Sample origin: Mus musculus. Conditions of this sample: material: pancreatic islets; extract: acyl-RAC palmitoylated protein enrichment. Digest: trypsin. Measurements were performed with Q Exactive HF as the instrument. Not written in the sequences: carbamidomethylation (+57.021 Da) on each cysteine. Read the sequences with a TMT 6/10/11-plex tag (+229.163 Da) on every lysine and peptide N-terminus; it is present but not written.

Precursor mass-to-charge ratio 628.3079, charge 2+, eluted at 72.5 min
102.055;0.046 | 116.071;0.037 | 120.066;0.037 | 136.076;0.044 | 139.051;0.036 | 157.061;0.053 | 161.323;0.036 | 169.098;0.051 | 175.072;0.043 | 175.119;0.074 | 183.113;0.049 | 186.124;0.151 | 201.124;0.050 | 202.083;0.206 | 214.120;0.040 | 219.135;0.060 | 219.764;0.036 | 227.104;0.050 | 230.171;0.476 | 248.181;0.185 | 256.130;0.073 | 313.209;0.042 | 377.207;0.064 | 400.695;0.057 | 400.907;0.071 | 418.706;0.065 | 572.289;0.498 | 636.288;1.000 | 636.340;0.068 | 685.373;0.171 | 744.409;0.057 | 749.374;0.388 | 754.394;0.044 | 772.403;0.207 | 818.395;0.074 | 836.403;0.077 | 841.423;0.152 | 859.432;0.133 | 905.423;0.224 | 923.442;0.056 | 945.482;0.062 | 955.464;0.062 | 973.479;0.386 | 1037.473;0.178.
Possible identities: {"M(ox)SGDLSSNVT": "99%"}
Modified residues: oxidation on M1
Theoretical neutral mass: 1254.5965 Da
Error: +3.8 ppm
Explained intensity: 67%
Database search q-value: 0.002
Source protein: Keratin, type II cytoskeletal 2 epidermal (KRT2, P35908)
Residues: 491-500
Precursor neutral mass: 1254.601 Da
Marked peaks:
  102.055 y1-H2O
  120.066 y1
  201.124 y2-H2O
  219.135 y2
  230.171 whole tag
  377.207 b1
  572.289 b4-CH4SO
  636.288 b4
  685.373 b5-CH4SO
  749.374 b5
  772.403 b6-CH4SO
  818.395 b6-H2O
  836.403 b6
  905.423 b7-H2O
  923.442 b7
  973.479 b8-CH4SO
  1037.473 b8